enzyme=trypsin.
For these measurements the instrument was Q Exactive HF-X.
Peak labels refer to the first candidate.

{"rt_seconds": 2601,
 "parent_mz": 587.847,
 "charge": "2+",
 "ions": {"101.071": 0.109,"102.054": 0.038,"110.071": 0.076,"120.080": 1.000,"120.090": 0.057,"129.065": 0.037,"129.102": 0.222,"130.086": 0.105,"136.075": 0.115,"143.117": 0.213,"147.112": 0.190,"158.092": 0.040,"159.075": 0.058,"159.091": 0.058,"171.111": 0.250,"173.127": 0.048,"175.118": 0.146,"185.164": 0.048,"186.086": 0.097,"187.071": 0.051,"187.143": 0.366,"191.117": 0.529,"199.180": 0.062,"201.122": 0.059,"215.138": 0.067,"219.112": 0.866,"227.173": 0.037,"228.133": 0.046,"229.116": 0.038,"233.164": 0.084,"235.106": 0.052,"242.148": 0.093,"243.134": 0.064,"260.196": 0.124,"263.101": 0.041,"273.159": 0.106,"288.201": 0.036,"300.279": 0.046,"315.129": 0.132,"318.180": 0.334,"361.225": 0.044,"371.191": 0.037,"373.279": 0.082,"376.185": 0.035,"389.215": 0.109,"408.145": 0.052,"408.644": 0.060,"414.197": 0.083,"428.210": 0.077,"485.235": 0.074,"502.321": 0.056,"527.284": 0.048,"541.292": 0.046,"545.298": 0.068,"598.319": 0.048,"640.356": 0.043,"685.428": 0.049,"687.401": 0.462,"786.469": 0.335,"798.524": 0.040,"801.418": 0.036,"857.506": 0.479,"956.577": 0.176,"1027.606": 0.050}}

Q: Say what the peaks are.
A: 101.071 is Imm-Q | 102.054 is Imm-E | 120.080 is Imm-F | 129.102 is y1-H2O | 130.086 is y1-NH3 | 143.117 is int(AV-CO) | 147.112 is y1 | 158.092 is int(GQ-CO) | 171.111 is int(AV) | 186.086 is int(GQ) | 191.117 is a2 | 199.180 is int(IL-CO) | 215.138 is int(EI-CO) | 219.112 is b2 | 227.173 is int(IL) | 228.133 is int(AVG) | 242.148 is int(AVA) | 243.134 is int(EI) | 260.196 is y2 | 315.129 is int(GQE) | 318.180 is b3 | 371.191 is int(QEI) | 373.279 is y3 | 389.215 is b4 | 414.197 is int(VGQE) | 428.210 is int(GQEI) | 502.321 is y4 | 687.401 is y6 | 786.469 is y7 | 857.506 is y8 | 956.577 is y9 | 1027.606 is y10

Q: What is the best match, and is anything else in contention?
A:
* FAVAVGQEILK, probability 99%

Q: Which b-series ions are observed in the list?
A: b2, b3 and b4.

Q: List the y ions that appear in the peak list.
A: y1, y2, y3, y4, y6, y7, y8, y9 and y10.

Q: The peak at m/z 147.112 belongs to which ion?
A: The peak at m/z 147.112 is y1: the last residue (K), charge 1+.